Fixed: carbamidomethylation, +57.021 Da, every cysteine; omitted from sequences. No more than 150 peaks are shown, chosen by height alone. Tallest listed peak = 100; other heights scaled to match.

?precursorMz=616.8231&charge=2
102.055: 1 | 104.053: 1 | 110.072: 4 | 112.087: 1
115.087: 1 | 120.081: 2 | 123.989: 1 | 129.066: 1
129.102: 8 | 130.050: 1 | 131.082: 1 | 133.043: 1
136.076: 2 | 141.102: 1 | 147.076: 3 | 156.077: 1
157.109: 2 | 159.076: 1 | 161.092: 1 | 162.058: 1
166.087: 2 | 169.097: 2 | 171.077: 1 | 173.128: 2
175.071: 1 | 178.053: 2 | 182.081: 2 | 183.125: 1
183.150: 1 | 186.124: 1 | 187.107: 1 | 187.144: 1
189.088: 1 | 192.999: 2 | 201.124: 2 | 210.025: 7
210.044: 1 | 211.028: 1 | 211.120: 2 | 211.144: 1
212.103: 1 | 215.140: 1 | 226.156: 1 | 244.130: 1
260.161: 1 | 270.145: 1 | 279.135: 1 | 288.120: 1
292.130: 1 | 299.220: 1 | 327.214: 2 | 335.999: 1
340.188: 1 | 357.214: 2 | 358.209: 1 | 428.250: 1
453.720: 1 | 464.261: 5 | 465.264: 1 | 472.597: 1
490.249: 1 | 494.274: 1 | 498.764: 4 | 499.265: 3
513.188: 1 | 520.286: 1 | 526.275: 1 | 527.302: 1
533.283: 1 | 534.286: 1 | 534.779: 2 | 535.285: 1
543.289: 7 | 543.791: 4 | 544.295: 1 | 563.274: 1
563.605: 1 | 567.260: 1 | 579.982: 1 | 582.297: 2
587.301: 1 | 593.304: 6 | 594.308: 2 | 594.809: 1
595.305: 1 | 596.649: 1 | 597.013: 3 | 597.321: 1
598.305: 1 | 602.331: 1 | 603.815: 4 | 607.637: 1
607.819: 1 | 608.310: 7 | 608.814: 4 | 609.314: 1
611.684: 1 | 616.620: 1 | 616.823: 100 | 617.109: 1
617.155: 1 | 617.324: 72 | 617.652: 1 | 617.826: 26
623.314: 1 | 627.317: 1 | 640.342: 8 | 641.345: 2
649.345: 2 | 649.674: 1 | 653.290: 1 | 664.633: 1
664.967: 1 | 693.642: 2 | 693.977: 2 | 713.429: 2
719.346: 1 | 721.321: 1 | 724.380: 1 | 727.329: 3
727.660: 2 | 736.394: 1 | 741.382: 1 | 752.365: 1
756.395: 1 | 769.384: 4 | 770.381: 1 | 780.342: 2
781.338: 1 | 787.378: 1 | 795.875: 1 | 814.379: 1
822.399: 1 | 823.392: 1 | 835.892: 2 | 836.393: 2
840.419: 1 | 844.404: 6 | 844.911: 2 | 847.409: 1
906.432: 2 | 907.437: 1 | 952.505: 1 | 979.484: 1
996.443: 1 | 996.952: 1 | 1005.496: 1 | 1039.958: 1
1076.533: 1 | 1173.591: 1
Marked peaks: 166.087 = y1 +F, 464.261 = y4 +ARA, 593.304 = y5 +E, 906.432 = y8 +PTD, 453.720 = y8 2+, 1005.496 = y9 +V, 1076.533 = y10 +A, 327.214 = b3 +RAV, 640.342 = b6 +PTD, 769.384 = b7 +E, 840.419 = b8 +A, 498.764 = b9 2+ +R, 534.286 = b10 2+ +A, 211.120 = b2-NH3, 623.314 = b6-NH3, 823.392 = b8-NH3, 490.249 = b9-NH3 2+, 299.220 = a3, 607.819 = precursor-H2O 2+, 608.310 = precursor-NH3 2+, 616.823 = precursor 2+, 102.055 = E immonium, 112.087 = R-NH3 immonium, 120.081 = F immonium, 465.264 = y4 13C, 499.265 = b9 2+ 13C, 594.308 = y5 13C, 608.814 = precursor-NH3 2+ 13C, 609.314 = precursor-NH3 2+ 13C2, 617.324 = precursor 2+ 13C, 617.826 = precursor 2+ 13C2, 641.345 = b6 13C, 770.381 = b7 13C, 907.437 = y8 13C
Proposed peptide: RAVPTDEARAF - confident, 99%
Mods: none
Elemental formula: C53H85N17O17
Monoisotopic mass: 1231.6309 Da
Measured neutral mass: 1231.632 Da

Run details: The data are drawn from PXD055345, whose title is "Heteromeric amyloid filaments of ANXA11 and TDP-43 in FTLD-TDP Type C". The sample under study is from Homo sapiens. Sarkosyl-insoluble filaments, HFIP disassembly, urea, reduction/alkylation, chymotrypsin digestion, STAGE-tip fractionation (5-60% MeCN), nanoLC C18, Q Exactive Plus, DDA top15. The sample: material: prefrontal cortex, sarkosyl-insoluble filament extract; clinical group: FTLD-TDP type C; extract: sarkosyl-insoluble, chymotrypsin digest; fraction: 2. Digestion protease: chymotrypsin. Spectra were acquired by HCD fragmentation; the instrument was Q Exactive Plus.